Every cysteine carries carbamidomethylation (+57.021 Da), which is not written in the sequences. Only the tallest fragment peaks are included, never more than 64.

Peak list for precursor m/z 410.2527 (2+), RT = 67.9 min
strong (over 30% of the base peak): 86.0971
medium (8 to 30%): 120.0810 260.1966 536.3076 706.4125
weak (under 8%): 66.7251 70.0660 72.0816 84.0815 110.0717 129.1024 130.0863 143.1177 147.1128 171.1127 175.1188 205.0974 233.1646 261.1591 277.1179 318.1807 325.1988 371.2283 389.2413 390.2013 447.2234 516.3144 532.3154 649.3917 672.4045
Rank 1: LGIFELK, near certain
Mods: none | Matched intensity: 92% | Backbone bonds with an ion: 6 of 6 | Protein match: Transcription antitermination protein NusB (nusB, Q1D350) | Residues: 90-96 | Protein's organism: Myxococcus xanthus | Neutral mass: 818.491 Da
Explained peaks: 147.1128 (y1); 260.1966 (y2); 389.2413 (y3); 536.3076 (y4); 649.3917 (y5); 325.1988 (y5^2+); 706.4125 (y6); 171.1127 (b2); 129.1024 (y1-H2O); 130.0863 (y1-NH3); 371.2283 (y3-H2O); 143.1177 (a2); 233.1646 (int. IF-CO); 261.1591 (int. IF); 277.1179 (int. FE); 318.1807 (int. GIF); 390.2013 (int. IFE); 447.2234 (int. GIFE); 84.0815 (immonium K-NH3); 86.0971 (immonium L/I); 120.0810 (immonium F)

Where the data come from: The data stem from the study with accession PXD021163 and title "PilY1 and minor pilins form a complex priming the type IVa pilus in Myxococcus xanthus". The biological source of the sample is Myxococcus xanthus DK 1622. Sample details: strain: DK1622 derivative. Peptides were generated by digestion with trypsin. The instrument used was Q Exactive.